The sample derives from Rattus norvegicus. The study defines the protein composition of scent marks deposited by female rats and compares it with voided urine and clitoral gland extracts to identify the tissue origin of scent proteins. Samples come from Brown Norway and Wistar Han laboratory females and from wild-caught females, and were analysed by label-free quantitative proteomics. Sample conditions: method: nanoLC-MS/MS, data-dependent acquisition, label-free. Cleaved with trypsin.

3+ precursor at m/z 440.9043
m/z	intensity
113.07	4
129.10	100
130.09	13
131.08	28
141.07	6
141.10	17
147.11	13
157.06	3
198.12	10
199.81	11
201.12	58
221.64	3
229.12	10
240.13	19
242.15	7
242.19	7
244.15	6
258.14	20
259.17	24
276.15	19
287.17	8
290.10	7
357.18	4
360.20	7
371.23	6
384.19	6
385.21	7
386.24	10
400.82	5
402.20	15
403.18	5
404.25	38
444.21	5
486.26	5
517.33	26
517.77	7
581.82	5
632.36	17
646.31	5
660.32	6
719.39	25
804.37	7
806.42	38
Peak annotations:
* 147.11 = y(1)
* 276.15 = y(2)
* 404.25 = y(3)
* 517.33 = y(4)
* 259.17 = y(4) 2+
* 632.36 = y(5)
* 719.39 = y(6)
* 360.20 = y(6) 2+
* 806.42 = y(7)
* 517.77 = y(9) 2+
* 581.82 = y(10) 2+
* 287.17 = b(2)
* 402.20 = b(3)
* 258.14 = b(4) 2+
* 804.37 = b(7)
* 129.10 = y(1)-H2O
* 130.09 = y(1)-NH3
* 386.24 = y(3)-H2O
* 384.19 = b(3)-H2O
* 131.08 = a(1)
* 201.12 = int LS
* 229.12 = int DL
* 242.19 = int IK
* 290.10 = int SSD
* 371.23 = int IKE
* 403.18 = int DLSS
* 486.26 = int DIKE
Rank 1: [+57.0215]-TKDLSSDIKEK
Match probability: 0.90
PTMs: carbamidomethylation on the N-terminus
Error: -1.7 ppm
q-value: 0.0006
Neutral mass: 1319.691 Da
Order not fixed by the main ion series: none